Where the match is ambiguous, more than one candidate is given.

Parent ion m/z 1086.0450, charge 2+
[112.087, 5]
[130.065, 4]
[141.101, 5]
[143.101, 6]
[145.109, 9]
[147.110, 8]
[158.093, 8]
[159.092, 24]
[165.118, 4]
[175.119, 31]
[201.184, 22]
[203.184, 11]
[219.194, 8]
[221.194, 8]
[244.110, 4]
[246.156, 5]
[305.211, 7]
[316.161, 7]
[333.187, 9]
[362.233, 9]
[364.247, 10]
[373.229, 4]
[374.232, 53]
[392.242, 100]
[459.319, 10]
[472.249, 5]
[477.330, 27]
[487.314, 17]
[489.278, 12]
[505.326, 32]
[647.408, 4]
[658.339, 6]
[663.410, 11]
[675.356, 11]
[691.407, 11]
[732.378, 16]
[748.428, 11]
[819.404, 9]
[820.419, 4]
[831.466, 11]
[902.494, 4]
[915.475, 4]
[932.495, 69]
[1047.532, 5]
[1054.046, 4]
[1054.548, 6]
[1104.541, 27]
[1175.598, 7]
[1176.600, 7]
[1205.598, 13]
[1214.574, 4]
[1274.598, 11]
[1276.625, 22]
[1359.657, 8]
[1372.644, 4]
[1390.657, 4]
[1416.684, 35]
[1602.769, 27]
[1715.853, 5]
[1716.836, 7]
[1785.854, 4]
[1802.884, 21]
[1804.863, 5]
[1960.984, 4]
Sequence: (itraq8)-SIWGM(ox)ATGDISGWGVSAR (near certain)
Chemical formula: C88[13C]7H147N26[15N]O29S
Bond coverage: 16 of 17
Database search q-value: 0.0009
Protein match: Gfo/Idh/MocA-like oxidoreductase N-terminal domain-containing protein (PHATRDRAFT_49287, B7GA38)
Residues: 74-91
Observed mass: 2170.075 Da
Residues the ladder does not order: G14-V15
Peak labels:
[112.087, 5] [immonium R-NH3]
[130.065, 4] [?]
[141.101, 5] [?]
[143.101, 6] [?]
[145.109, 9] [?]
[147.110, 8] [?]
[158.093, 8] [y1-NH3]
[159.092, 24] [immonium W]
[165.118, 4] [?]
[175.119, 31] [y1]
[201.184, 22] [?]
[203.184, 11] [?]
[219.194, 8] [?]
[221.194, 8] [?]
[244.110, 4] [int. WG]
[246.156, 5] [y2]
[305.211, 7] [cleaved tag]
[316.161, 7] [y3-NH3]
[333.187, 9] [y3]
[362.233, 9] [?]
[364.247, 10] [a1]
[373.229, 4] [?]
[374.232, 53] [?]
[392.242, 100] [b1]
[459.319, 10] [?]
[472.249, 5] [y5-NH3]
[477.330, 27] [a2]
[487.314, 17] [b2-H2O]
[489.278, 12] [y5]
[505.326, 32] [b2]
[647.408, 4] [?]
[658.339, 6] [?]
[663.410, 11] [a3]
[675.356, 11] [y6]
[691.407, 11] [b3]
[732.378, 16] [y7]
[748.428, 11] [b4]
[819.404, 9] [y8]
[820.419, 4] [?]
[831.466, 11] [b5-CH4SO]
[902.494, 4] [?]
[915.475, 4] [y9-NH3]
[932.495, 69] [y9]
[1047.532, 5] [y10]
[1054.046, 4] [parent-CH4SO^2+]
[1054.548, 6] [parent-CH4SO^2+ isotope]
[1104.541, 27] [y11]
[1175.598, 7] [b9-CH4SO]
[1176.600, 7] [b9-CH4SO isotope]
[1205.598, 13] [y12]
[1214.574, 4] [?]
[1274.598, 11] [?]
[1276.625, 22] [y13]
[1359.657, 8] [y14-CH4SO]
[1372.644, 4] [?]
[1390.657, 4] [?]
[1416.684, 35] [y15-CH4SO]
[1602.769, 27] [y16-CH4SO]
[1715.853, 5] [y17-CH4SO]
[1716.836, 7] [?]
[1785.854, 4] [?]
[1802.884, 21] [?]
[1804.863, 5] [?]
[1960.984, 4] [?]

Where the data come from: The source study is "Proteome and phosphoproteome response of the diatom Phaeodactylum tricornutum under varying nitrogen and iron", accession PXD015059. Organism(s): Phaeodactylum tricornutum. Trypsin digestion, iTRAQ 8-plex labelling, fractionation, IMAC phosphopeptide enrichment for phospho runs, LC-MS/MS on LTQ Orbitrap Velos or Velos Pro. Recorded for this sample: material: cells. Peptides were produced with trypsin as the protease. The experiment used LTQ Orbitrap Velos as its mass spectrometer.